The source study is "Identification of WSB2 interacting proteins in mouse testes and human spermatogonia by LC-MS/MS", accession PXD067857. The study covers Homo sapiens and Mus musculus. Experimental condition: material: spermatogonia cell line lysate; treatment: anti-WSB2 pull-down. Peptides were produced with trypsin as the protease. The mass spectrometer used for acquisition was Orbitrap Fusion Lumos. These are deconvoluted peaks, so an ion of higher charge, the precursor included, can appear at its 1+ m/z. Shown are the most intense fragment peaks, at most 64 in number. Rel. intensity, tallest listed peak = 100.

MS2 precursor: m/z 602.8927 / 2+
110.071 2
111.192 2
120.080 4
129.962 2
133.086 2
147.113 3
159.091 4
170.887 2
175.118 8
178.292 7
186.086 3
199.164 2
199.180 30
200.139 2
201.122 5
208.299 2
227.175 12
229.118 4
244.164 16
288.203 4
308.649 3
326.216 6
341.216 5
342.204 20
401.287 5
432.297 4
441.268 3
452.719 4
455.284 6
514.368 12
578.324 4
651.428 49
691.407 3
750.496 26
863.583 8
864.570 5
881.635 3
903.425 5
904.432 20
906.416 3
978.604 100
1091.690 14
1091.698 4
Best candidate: IIDLVHLLLR
Reliability: 0.99
Next best: nothing close
PTMs: none
Theoretical neutral mass: 1203.7703 Da
Intensity explained: 75%
Bond coverage: 9 of 9
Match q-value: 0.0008
Protein match: Melanoma-associated antigen 11 (MAGEA11, P43364)
Position in protein: 226-235
Precursor neutral mass: 1203.771 Da
Residues the ladder does not order: none
Fragment annotation: y_1 at 175.12, y_2 at 288.20, y_3 at 401.29, y_4 at 514.37, y_5 at 651.43, y_5++ at 326.22, y_6 at 750.50, y_7 at 863.58, y_7++ at 432.30, y_8 at 978.60, y_9 at 1091.69, b_2 at 227.18, b_3 at 342.20, b_4 at 455.28, b_6 at 691.41, a_2 at 199.18, ID-CO internal at 201.12, ID internal at 229.12, IDLV internal at 441.27, Imm-H at 110.07